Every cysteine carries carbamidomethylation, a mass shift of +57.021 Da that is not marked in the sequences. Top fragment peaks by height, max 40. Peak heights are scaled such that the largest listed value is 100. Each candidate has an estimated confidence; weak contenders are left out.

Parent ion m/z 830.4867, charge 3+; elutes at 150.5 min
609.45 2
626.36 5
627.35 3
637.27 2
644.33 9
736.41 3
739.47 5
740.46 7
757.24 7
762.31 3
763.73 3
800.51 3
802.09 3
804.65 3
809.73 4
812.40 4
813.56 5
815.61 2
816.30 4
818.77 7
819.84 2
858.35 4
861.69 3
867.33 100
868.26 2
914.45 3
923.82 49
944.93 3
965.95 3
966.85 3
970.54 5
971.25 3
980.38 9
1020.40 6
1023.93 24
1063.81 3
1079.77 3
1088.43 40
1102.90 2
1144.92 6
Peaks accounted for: y16^2 at 923.82, y17^2 at 980.38, y18^2 at 1023.93, y19^2 at 1088.43, y20^2 at 1144.92, b6 at 644.33, y15^2 or b16^2 at 867.33
Rank 1: NSIESLLPLNSPIQNILINRLK
Estimated probability: 0.90
Calculated mass: 2488.4377 Da; Precursor error: +0.2 ppm; Cleavages seen: 5 of 21; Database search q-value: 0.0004; Species: Bacillus subtilis; Neutral mass: 2488.438 Da

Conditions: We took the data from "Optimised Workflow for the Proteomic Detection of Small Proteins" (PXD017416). This sample is of Bacillus subtilis subsp. subtilis str. 168 origin. The sample: strain: 168 trp+; material: cells; extract: Lys-C digest; method: LTQ Orbitrap Elite, CID. Fragmentation | CID. Fragment tolerance: 0.5 m/z.